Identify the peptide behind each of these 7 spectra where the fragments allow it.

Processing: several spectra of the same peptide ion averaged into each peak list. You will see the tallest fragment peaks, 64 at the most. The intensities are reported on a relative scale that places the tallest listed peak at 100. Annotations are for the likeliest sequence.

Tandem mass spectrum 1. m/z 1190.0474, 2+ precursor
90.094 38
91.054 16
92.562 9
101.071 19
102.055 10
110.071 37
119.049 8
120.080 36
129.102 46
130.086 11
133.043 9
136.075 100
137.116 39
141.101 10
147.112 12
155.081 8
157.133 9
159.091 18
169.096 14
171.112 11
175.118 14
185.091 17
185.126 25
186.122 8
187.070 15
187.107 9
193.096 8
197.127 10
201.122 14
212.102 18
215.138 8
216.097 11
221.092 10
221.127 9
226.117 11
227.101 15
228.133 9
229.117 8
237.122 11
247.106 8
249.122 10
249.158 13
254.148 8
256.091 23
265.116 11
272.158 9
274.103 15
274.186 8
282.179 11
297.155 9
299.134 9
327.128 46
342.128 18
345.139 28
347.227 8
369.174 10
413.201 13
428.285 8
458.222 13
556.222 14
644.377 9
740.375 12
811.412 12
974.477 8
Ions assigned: y1 +K = 147.112, y3 +LS = 347.227, y6 +YTE = 740.375, y7 +A = 811.412, y8 +Y = 974.477, b2 +DA = 187.070, b3 +S = 274.103, b4 +A = 345.139, b5 +L = 458.222, y1-18 = 129.102, y1-17 = 130.086, b3-18 = 256.091, b4-18 = 327.128, internal-SAL-18 = 254.148, internal-SAL = 272.158, internal-PED = 342.128, internal-PEDVD = 556.222, Imm-Q = 101.071, Imm-E = 102.055, Imm-Y = 136.075
Call: DASALYTQPEDVDYAYTELSK
Estimated confidence: fairly high, 90%
Modifications: none
Bond coverage: 9 of 20
Source protein: Fructose-bisphosphate aldolase class 2 (fbaA, P0AB71)
Position in protein: 192-212
Organism: Escherichia coli
Stretches of unproven order: D1-A2, Y6-D13, Y16-E18, L19-S20

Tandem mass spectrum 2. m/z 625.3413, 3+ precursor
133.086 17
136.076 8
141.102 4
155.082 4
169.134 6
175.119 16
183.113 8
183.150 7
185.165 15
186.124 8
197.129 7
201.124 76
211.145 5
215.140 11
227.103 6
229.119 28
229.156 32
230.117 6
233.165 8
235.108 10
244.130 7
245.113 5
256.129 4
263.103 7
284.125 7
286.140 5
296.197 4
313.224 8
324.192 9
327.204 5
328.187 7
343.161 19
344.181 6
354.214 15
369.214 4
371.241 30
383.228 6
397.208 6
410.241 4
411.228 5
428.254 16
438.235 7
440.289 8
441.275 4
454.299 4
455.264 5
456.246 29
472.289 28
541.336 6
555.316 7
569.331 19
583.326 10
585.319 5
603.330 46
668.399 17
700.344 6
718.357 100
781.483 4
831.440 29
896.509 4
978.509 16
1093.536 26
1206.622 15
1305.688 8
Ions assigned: y1 +R = 175.119, y3 +PV = 371.241, y3^2 = 186.124, y4 +T = 472.289, y5 +M = 603.330, y6 +D = 718.357, y7 +I = 831.440, y8 +F = 978.509, y9 +D = 1093.536, y10 +I = 1206.622, y11 +V = 1305.688, b2 +DL = 229.119, b3 +G = 286.140, b4 +G = 343.161, b5 +L = 456.246, b6 +I = 569.331, b7 +V = 668.399, b8 +I = 781.483, b9 +D = 896.509, y3-17 = 354.214, y4-17 = 455.264, y5-18 = 585.319, y6-18 = 700.344, b5-18 = 438.235, a2 = 201.124, a5 = 428.254, a6 = 541.336, internal-PV-28 = 169.134, internal-PV = 197.129, internal-DF-28 = 235.108, internal-DF = 263.103, internal-VID = 328.187, internal-IVID = 441.275
Call: DLGGLIVIDFIDMTPVR
Estimated confidence: high, 99%
Modifications: none
Bond coverage: 14 of 16
Source protein: Ribonuclease E (rne, P21513)
Position in protein: 338-354
Organism: Escherichia coli
Stretches of unproven order: D1-L2, P15-V16

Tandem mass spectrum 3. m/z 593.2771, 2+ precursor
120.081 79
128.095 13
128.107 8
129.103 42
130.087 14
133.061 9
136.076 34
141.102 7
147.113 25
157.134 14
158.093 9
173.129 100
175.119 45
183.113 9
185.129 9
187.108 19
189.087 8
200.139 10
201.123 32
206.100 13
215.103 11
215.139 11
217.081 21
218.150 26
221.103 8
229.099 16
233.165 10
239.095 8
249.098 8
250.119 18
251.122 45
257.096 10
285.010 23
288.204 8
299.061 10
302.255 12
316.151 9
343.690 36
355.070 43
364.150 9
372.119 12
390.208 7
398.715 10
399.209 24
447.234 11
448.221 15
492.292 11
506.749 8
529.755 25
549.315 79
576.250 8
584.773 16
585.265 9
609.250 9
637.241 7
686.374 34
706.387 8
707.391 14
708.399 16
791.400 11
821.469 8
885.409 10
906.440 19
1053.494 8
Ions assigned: y1 +R = 175.119, y2 +I = 288.204, y4 +GF = 492.292, y5 +G = 549.315, y6 +H = 686.374, y6^2 = 343.690, b2 +C[Pyro-carbamidomethyl]L = 257.096, b3 +D = 372.119, b5 +QH = 637.241, y1-17 = 158.093, y7-17^2 = 399.209, a2 = 229.099, a5 = 609.250, Imm-F = 120.081
Call: C[Pyro-carbamidomethyl]LDQHGGFIR
Estimated confidence: high, 99%
Modifications: cyclised carbamidomethylation on C1
Bond coverage: 7 of 9
Stretches of unproven order: C1-L2, G7-F8

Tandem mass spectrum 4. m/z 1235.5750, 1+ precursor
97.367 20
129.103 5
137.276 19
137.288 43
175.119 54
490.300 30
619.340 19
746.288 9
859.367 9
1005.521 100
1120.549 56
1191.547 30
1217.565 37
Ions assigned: y1 +R = 175.119, y4 +LTT = 490.300, y5 +E = 619.340, y9 = 1005.521, y10 +D = 1120.549, b7 = 746.288, b8 +L = 859.367, precursor-18 = 1217.565
Call: DDVTGEELTTR
Estimated confidence: high, 99%
Modifications: none
Bond coverage: 6 of 10
Source protein: Adenylate kinase (adk, P69441)
Position in protein: 146-156
Organism: Escherichia coli
Stretches of unproven order: V3-E6

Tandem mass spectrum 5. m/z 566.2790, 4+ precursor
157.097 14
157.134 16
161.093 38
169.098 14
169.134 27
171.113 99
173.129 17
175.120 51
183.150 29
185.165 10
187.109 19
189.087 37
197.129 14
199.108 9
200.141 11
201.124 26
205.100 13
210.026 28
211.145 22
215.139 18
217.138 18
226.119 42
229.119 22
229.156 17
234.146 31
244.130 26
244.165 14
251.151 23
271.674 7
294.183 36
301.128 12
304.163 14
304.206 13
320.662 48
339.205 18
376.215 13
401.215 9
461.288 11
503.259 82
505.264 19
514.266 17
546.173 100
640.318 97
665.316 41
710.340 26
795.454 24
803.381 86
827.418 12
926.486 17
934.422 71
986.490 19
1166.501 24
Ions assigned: y1 +R = 175.120, y2 +E = 304.163, y4 +AQ = 503.259, y5 +H = 640.318, y5^2 = 320.662, y6 +Y = 803.381, y7 +M = 934.422, y9 +TM = 1166.501, b2 +AV = 171.113, b4-18 = 339.205, internal-PAG = 226.119
Call: AVVSQRVPAGMTMMYHAQER
Estimated confidence: fairly high, 90%
Modifications: none
Bond coverage: 8 of 19
Source protein: Respiratory nitrate reductase 1 alpha chain (narG, P09152)
Position in protein: 1149-1168
Organism: Escherichia coli
Stretches of unproven order: A1-V2, V3-M11, T12-M13, A17-Q18

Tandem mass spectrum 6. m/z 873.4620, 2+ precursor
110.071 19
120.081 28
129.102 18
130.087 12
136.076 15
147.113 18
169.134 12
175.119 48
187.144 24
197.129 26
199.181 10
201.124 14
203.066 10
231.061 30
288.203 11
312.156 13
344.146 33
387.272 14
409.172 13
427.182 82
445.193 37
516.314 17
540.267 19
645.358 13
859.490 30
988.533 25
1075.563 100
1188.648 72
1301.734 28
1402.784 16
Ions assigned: y1 +R = 175.119, y2 +L = 288.203, y3 +V = 387.272, y4 +E = 516.314, y5 +E = 645.358, y7 +TL = 859.490, y8 +E = 988.533, y9 +S = 1075.563, y10 +L = 1188.648, y11 +L = 1301.734, y12 +T = 1402.784, b2 +DD = 231.061, b3 +L = 344.146, b4 +T = 445.193, b4-18 = 427.182, b5-18 = 540.267, a2 = 203.066, internal-LS = 201.124
Call: DDLTLLSETLEEVLR
Estimated confidence: high, 99%
Modifications: none
Bond coverage: 12 of 14
Source protein: Protein ElaB (elaB, P0AEH5)
Position in protein: 12-26
Organism: Escherichia coli
Stretches of unproven order: T9-L10

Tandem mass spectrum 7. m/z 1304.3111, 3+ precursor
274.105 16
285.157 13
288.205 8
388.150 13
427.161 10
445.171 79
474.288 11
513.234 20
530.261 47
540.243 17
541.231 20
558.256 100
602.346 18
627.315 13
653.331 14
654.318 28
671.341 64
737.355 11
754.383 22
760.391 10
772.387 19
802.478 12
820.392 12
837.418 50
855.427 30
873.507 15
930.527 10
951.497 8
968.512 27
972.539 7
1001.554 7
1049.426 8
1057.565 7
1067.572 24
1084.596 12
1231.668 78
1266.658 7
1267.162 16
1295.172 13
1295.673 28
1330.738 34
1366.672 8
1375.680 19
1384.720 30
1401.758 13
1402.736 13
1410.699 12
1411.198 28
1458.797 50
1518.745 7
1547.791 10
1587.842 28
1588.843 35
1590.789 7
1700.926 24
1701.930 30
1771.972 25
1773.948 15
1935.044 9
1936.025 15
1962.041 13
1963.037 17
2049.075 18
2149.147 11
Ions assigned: y6 = 760.391, y8 +LV = 972.539, y11 +PWE = 1384.720, y12 +Y = 1547.791, y20-18^2 = 1295.673
Call: AYGRELNIDDRIVWYGWQQYPWELVQQDIEK
Estimated confidence: low, 60%

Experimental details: Source species: Escherichia coli. The peptide ions were fragmented by HCD.